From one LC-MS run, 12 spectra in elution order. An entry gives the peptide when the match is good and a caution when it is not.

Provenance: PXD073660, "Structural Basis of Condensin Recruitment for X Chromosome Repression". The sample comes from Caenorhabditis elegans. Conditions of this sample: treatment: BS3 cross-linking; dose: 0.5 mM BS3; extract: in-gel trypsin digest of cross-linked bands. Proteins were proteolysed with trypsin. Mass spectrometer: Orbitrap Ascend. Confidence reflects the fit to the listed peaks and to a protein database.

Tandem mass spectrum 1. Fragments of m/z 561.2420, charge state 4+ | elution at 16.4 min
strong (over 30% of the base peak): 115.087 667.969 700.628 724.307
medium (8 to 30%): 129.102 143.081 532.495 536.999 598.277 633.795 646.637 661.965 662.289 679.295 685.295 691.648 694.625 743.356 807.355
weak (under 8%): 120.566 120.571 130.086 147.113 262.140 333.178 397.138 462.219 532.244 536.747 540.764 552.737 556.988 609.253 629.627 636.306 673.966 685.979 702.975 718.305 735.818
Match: AADDRNETGRPAT[Phospho]PTM[Oxidation]EADK
Assignment confidence: strong
Other candidates: AADDRNET[Phospho]GRPATPTM[Oxidation]EADK, very weak
Positional isomers that this scan does not fully resolve.
Modifications: phosphorylation on T13 and oxidation on M16 | Molecular formula: C85H141N28O39PS | Theoretical neutral mass: 2240.9369 Da | Matched intensity: 62% | Taxon: Caenorhabditis elegans
Annotated peaks for the first candidate: y1 (147.113), y2 (262.140), y3 (333.178), y4 (462.219), y5 (609.253), y7 (807.355), y12²⁺ (685.295), y13²⁺ (735.818), y17³⁺ (662.289), y18³⁺ (700.628), y19³⁺ (724.307), b2 (143.081), b13²⁺ (718.305), y1-H2O (129.102), y1-NH3 (130.086), y7-CH4SO (743.356), y12-H3PO4²⁺ (636.306), a2 (115.087), prec-H3PO4⁴⁺ (536.747), prec-NH3⁴⁺ (556.988), prec-H3PO4⁴⁺ iso1 (536.999)

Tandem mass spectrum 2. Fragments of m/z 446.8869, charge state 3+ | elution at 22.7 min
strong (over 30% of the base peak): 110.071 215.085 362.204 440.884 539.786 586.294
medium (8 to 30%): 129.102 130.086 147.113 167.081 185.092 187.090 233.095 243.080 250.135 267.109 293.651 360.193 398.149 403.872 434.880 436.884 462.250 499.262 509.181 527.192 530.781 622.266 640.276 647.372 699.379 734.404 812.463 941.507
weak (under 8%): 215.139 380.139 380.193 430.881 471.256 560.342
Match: [Acetyl]-SMHELISHGGTK
Assignment confidence: strong
Modifications: acetylation on the N-terminus | Molecular formula: C56H91N17O19S | Theoretical neutral mass: 1337.6398 Da | Matched intensity: 83% | Taxon: Caenorhabditis elegans
Annotated peaks: y1 (147.113), y4 (362.204), y5 (499.262), y5²⁺ (250.135), y6 (586.294), y6²⁺ (293.651), y7 (699.379), y8 (812.463), y9 (941.507), y9²⁺ (471.256), y10²⁺ (539.786), y10³⁺ (360.193), y11³⁺ (403.872), b3 (398.149), b4 (527.192), b5 (640.276), y1-H2O (129.102), y1-NH3 (130.086), y9-H2O²⁺ (462.250), y10-H2O²⁺ (530.781), b2-H2O (243.080), b3-H2O (380.139), b4-H2O (509.181), b5-H2O (622.266), a2 (233.095), prec-H2O³⁺ (440.884), int. HE (267.109), int. HEL (380.193), immonium H (110.071)

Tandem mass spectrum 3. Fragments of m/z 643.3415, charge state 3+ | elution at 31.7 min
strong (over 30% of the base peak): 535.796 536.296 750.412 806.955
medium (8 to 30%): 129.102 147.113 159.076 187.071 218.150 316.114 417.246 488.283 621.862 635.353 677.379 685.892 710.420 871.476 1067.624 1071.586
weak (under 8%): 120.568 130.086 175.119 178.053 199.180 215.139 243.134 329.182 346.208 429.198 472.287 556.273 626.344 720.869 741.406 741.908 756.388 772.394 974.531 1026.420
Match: DAELEQK[Carbamyl]AAQAKLNDLK
Assignment confidence: very weak
Other candidates: DAELEQKAAQAK[Carbamyl]LNDLK, very weak
Positional isomers that this scan does not fully resolve.
Annotated peaks for the first candidate: y1 (147.113), y11²⁺ (621.862), y12²⁺ (685.892), y13²⁺ (750.412), y14²⁺ (806.955), y15²⁺ (871.476), b2 (187.071), b3 (316.114), b4 (429.198), y1-H2O (129.102), y1-NH3 (130.086), y12-NH3²⁺ (677.379), y13-H2O²⁺ (741.406), a2 (159.076), int. EL-CO (215.139), int. EL (243.134), y13-H2O²⁺ iso1 (741.908)

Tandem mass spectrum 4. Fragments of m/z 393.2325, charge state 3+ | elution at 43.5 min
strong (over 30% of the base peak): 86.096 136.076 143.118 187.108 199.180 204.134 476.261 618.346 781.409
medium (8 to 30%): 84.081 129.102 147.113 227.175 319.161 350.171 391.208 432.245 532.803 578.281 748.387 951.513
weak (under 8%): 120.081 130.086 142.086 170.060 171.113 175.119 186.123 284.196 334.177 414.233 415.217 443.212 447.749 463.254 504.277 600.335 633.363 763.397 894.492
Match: LLGIYK[Carboxymethyl]IDGK
Assignment confidence: moderate
Annotated peaks: y1 (147.113), y2 (204.134), y3 (319.161), y4 (432.245), y5 (618.346), y6 (781.409), y6²⁺ (391.208), y7 (894.492), y7²⁺ (447.749), y8 (951.513), y8²⁺ (476.261), y9²⁺ (532.803), b2 (227.175), b3 (284.196), y1-H2O (129.102), y1-NH3 (130.086), y2-H2O (186.123), y2-NH3 (187.108), y4-H2O (414.233), y4-NH3 (415.217), y5-H2O (600.335), y6-H2O (763.397), a2 (199.180), int. LG-CO (143.118), int. LG (171.113), int. GIY (334.177), int. YK[Carboxymethyl] (350.171), int. IYK[Carboxymethyl] (463.254), int. YK[Carboxymethyl]ID (578.281), immonium K-NH3 (84.081), immonium L/I (86.096), immonium Y (136.076)

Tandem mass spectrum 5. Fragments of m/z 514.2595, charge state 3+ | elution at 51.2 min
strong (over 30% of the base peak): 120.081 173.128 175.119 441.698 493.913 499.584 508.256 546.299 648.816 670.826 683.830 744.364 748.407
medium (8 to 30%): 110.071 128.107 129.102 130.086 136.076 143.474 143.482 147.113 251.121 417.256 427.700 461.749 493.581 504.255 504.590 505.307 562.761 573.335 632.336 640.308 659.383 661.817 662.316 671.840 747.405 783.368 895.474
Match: SLNSIVTELENKR with a calcium ion in place of two protons (+37.947 Da) (unlocalised)
Assignment confidence: weak
Annotated peaks: y1 (175.119), y3 (417.256), y4 (546.299), y5 (659.383), y11²⁺ (670.826), b12²⁺ (683.830), y11-H2O²⁺ (661.817), y11-NH3²⁺ (662.316), a2 (173.128), prec-H2O³⁺ (508.256)

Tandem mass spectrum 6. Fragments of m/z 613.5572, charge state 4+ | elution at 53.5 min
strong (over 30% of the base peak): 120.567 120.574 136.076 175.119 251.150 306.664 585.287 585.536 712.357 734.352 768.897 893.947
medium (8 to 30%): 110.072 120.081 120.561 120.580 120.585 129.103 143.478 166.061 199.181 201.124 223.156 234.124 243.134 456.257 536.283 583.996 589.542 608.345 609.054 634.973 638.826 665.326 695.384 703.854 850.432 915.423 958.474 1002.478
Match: IHGDLESYIFLH[Carbamidomethyl]ELDGDKHR
Assignment confidence: very weak
Other candidates: IHGDLESYIFLHELD[Carbamidomethyl]GDKHR, very weak; IHGDLESYIFLHE[Carbamidomethyl]LDGDKHR, very weak
Positional isomers that this scan does not fully resolve.
Annotated peaks for the first candidate: y1 (175.119), y5²⁺ (306.664), y10²⁺ (638.826), y11²⁺ (712.357), y12²⁺ (768.897), y13²⁺ (850.432), y14²⁺ (893.947), y15²⁺ (958.474), y18³⁺ (734.352), y19⁴⁺ (585.287), b2 (251.150), b5 (536.283), b6 (665.326), b8 (915.423), a2 (223.156), prec-H2O⁴⁺ (609.054), int. LE (243.134), immonium H (110.072), immonium F (120.081), immonium Y (136.076), y19⁴⁺ iso1 (585.536)

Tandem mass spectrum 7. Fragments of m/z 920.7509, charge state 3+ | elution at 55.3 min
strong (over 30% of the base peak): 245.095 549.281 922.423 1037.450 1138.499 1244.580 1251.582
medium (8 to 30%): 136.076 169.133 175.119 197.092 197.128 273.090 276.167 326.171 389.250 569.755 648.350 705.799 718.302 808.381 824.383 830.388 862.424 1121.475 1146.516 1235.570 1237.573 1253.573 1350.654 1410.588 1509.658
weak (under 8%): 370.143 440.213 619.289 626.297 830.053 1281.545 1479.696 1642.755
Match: [Delta:H(2)C(2)]-DMPVENYDKYEVLTDNC[Carbamidomethyl]VC[Carbamidomethyl]ITR
Assignment confidence: moderate
Annotated peaks: y1 (175.119), y2 (276.167), y3 (389.250), y4 (549.281), y5 (648.350), y6 (808.381), y7 (922.423), y8 (1037.450), y9 (1138.499), y9²⁺ (569.755), y10 (1251.582), y10²⁺ (626.297), y11 (1350.654), y12 (1479.696), y13 (1642.755), y18²⁺ (1146.516), y20²⁺ (1244.580), y20³⁺ (830.053), b2 (273.090), b3 (370.143), b10 (1281.545), b11 (1410.588), b11²⁺ (705.799), b12 (1509.658), y9-NH3 (1121.475), y20-H2O²⁺ (1235.570), a2 (245.095), int. PV-CO (169.133), int. PV (197.128), int. PVE (326.171), int. PVEN (440.213), int. PVENYD (718.302), immonium Y (136.076), y20³⁺ iso1 (830.388)

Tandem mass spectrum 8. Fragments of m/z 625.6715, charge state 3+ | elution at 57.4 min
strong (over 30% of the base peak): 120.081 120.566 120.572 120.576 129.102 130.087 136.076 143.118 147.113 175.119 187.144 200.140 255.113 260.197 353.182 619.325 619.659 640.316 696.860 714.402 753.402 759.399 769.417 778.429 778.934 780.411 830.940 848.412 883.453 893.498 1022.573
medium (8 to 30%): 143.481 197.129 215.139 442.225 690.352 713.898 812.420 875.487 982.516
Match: TIS[Dehydrated]DKDGIAVIDLYELK
Assignment confidence: very weak
Other candidates: TISD[Dehydrated]KDGIAVIDLYELK, very weak; TISDKD[Dehydrated]GIAVIDLYELK, very weak
Positional isomers that this scan does not fully resolve.
Annotated peaks for the first candidate: y1 (147.113), y2 (260.197), y6 (780.411), y7 (893.498), y15²⁺ (830.940), b2 (215.139), b8 (812.420), b9 (883.453), b9²⁺ (442.225), b10 (982.516), y1-H2O (129.102), y1-NH3 (130.087), y7-H2O (875.487), b2-H2O (197.129), a2 (187.144), prec-H2O³⁺ (619.659), immonium Y (136.076)

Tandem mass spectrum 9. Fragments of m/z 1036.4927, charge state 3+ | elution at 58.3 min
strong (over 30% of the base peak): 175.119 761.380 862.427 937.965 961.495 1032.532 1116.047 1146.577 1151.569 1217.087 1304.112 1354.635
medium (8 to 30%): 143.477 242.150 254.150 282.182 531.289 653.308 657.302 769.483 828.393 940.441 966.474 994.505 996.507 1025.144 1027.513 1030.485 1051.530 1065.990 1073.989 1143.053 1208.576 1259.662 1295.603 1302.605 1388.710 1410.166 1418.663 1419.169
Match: unknown

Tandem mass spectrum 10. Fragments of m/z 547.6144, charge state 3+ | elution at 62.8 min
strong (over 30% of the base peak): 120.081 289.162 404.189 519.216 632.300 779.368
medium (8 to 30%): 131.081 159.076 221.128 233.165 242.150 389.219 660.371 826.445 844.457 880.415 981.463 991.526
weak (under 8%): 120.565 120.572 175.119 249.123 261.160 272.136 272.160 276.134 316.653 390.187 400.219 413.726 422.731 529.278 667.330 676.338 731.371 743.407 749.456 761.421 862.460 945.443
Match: SAIQFLTTFLDN[Deamidated]NR
Assignment confidence: very strong
Modifications: deamidation on N12 | Molecular formula: C73H113N19O24 | Theoretical neutral mass: 1639.8206 Da | Matched intensity: 93% | Taxon: Caenorhabditis elegans
Annotated peaks: y1 (175.119), y2 (289.162), y3 (404.189), y4 (519.216), y5 (632.300), y5²⁺ (316.653), y6 (779.368), y6²⁺ (390.187), y7 (880.415), y8 (981.463), b2 (159.076), b3 (272.160), b4 (400.219), b6 (660.371), b7 (761.421), b8 (862.460), y2-NH3 (272.136), y11-H2O²⁺ (676.338), b5-H2O (529.278), b7-H2O (743.407), b8-H2O (844.457), b9-H2O (991.526), a2 (131.081), int. TF-CO (221.128), int. FL-CO (233.165), int. IQ (242.150), int. TF (249.123), int. FL (261.160), int. QF (276.134), int. IQF (389.219), immonium F (120.081)

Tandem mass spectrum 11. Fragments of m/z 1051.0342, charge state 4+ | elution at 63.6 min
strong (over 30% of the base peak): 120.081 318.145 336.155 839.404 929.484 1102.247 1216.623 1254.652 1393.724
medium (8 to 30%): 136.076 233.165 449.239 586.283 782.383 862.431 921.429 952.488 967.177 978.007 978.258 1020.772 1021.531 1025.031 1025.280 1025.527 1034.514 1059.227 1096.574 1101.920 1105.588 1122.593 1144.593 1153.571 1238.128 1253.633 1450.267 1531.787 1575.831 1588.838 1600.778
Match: no peptide assigned

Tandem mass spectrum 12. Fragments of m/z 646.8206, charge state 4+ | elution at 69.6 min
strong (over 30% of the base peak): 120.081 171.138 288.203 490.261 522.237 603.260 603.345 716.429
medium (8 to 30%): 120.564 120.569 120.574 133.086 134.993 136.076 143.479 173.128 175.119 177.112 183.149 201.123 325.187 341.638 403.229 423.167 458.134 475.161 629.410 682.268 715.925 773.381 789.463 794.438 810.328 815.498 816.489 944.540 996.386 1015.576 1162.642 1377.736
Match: QMYVC[Carbamidomethyl]QADPINTFAEVLISDLR selected as M+1
Assignment confidence: very strong
Modifications: carbamidomethylation on C5 | Molecular formula: C113H179N29O36S2 | Theoretical neutral mass: 2582.2509 Da | Matched intensity: 65% | Taxon: Caenorhabditis elegans
Annotated peaks: y1 (175.119), y2 (288.203), y3 (403.229), y4 (490.261), y5 (603.345), y6 (716.429), y7 (815.498), y8 (944.540), y9 (1015.576), y10 (1162.642), y12 (1377.736), y14²⁺ (794.438), b3 (423.167), b4 (522.237), b5 (682.268), b6 (810.328), b8 (996.386), int. IS-CO (173.128), int. IS (201.123), int. PIN (325.187), int. C[Carbamidomethyl]QAD (475.161), immonium F (120.081), immonium Y (136.076)